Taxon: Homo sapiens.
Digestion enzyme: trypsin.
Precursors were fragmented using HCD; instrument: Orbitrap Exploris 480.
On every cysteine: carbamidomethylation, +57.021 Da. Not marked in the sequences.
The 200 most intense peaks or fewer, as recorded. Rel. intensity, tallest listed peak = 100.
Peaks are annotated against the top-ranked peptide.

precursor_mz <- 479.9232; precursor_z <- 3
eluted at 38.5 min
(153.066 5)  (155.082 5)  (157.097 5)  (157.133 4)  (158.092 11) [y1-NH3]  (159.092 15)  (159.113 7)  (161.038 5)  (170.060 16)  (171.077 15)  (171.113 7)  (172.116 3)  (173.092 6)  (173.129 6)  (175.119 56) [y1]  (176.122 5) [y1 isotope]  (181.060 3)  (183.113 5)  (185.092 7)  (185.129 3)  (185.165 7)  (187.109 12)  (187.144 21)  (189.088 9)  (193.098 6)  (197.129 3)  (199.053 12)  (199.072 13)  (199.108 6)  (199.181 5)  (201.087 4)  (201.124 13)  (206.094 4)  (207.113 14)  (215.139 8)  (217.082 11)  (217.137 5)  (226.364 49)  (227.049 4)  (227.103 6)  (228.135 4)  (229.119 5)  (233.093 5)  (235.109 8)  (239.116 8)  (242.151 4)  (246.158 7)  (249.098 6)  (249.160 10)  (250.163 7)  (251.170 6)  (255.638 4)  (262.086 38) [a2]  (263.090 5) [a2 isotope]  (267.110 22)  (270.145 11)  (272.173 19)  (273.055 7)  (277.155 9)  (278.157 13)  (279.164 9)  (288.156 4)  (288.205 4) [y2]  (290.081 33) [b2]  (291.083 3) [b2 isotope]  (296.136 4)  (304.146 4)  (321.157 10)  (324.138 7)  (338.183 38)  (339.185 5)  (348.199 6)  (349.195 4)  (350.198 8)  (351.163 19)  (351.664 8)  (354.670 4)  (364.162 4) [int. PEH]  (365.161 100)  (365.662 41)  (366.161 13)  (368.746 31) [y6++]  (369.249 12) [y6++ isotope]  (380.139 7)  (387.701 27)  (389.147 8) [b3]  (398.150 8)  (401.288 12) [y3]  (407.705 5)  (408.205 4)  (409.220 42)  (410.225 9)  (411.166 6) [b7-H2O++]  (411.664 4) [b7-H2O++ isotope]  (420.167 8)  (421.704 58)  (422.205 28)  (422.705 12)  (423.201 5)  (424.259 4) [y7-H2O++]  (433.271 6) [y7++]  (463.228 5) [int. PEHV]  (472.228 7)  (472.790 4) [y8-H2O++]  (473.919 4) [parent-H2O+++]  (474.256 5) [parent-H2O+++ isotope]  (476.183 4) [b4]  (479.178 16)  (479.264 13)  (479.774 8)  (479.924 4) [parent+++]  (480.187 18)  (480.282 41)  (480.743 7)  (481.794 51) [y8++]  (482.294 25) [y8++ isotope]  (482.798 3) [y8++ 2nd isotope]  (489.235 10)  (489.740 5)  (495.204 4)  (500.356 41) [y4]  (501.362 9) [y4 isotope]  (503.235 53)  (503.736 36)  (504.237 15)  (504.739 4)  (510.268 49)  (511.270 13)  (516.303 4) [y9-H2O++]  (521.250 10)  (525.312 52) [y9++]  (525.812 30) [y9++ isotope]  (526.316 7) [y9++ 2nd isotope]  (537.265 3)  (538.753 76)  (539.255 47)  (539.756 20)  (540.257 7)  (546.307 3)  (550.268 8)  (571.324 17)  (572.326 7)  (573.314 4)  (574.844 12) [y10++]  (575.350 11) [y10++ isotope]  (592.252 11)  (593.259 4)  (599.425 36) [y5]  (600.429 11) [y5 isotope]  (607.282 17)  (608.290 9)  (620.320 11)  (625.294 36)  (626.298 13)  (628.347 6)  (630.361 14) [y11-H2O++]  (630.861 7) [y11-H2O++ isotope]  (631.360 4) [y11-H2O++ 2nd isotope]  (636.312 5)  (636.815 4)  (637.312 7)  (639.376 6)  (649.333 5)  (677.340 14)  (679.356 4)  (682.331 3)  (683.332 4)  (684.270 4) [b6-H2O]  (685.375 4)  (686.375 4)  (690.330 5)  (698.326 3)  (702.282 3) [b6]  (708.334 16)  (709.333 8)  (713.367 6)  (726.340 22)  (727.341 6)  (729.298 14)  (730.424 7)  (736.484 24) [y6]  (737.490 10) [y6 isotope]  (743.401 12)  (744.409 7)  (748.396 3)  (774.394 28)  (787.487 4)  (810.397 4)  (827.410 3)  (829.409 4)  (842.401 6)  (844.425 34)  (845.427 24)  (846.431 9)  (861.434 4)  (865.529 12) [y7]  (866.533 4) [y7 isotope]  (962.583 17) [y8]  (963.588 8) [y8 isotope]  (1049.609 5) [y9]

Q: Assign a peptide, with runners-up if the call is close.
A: CEVSPEHVVLLR [0.99]
Further peaks fit a co-eluting peptide: HEMPPHIYAITDTAYR/4 at m/z 479.48, with b2 at 267.110 | y2 at 338.183 | b3 at 398.150 | y3 at 409.220 | b4 at 495.204 | y4 at 510.268 | b5 at 592.252 | y5 at 625.294 | y6 at 726.340 | b7 at 842.401